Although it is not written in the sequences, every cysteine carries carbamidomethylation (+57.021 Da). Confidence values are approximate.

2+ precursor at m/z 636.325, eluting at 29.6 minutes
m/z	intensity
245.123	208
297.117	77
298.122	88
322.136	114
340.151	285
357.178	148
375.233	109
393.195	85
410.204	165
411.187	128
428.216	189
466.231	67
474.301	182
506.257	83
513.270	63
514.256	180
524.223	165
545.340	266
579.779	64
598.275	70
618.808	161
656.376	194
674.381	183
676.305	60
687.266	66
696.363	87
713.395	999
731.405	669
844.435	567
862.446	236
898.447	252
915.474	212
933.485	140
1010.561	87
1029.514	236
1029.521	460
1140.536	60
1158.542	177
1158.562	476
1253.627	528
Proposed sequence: no confident match
Precursor neutral mass: 1270.635 Da

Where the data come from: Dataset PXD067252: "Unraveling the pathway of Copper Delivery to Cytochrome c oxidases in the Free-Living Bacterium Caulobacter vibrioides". Taxonomy: Caulobacter vibrioides NA1000. The sample was digested using trypsin. Instrument used: timsTOF Pro.